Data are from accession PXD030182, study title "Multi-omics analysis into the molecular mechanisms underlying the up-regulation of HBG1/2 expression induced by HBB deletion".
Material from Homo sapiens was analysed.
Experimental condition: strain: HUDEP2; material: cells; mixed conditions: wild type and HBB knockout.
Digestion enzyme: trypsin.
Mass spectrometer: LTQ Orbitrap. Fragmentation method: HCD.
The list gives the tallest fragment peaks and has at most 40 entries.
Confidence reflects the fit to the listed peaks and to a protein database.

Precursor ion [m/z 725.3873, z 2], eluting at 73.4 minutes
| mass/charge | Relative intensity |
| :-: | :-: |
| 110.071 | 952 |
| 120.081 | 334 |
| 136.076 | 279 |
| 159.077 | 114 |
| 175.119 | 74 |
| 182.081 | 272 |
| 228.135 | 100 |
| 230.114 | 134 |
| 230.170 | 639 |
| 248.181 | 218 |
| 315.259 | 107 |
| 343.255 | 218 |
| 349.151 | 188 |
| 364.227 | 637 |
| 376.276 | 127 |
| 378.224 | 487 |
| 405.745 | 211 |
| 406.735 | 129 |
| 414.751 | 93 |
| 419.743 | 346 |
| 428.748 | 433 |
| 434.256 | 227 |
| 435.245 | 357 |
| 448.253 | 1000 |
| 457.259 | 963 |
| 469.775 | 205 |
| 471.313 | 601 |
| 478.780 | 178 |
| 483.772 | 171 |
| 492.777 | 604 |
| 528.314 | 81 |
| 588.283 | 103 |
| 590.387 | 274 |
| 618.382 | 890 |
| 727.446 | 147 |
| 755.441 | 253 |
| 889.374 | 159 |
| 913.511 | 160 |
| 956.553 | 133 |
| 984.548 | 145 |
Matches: {"[+229.1629]-LQFHTGAVQGY": "secure, 99%"}
Calculated monoisotopic mass: 1448.7615 Da
Mass error: -1.0 ppm
Matched intensity: 74%
Backbone bonds with an ion: 8 of 10
From protein: Tensin-3 (TNS3, Q68CZ2)
Protein positions: 260-270
Species: Homo sapiens
Observed mass: 1448.760 Da
Residues the ladder does not order: V8-G10
Peak annotations: imm H = 110.07 | imm F = 120.08 | imm Y = 136.08 | int(TG) = 159.08 | y(1) = 182.08 | int(VQ) = 228.14 | int(TGA) = 230.11 | cleaved tag = 230.17 | a(1) = 315.26 | b(1) = 343.26 | y(3)-H2O = 349.15 | b(5)-H2O^2 = 419.74 | b(5)^2 = 428.75 | b(6)-H2O^2 = 448.25 | b(6)^2 = 457.26 | b(2) = 471.31 | b(7)-H2O^2 = 483.77 | b(7)^2 = 492.78 | a(3) = 590.39 | b(3) = 618.38 | a(4) = 727.45 | b(4) = 755.44 | b(6) = 913.51 | a(7) = 956.55 | b(7) = 984.55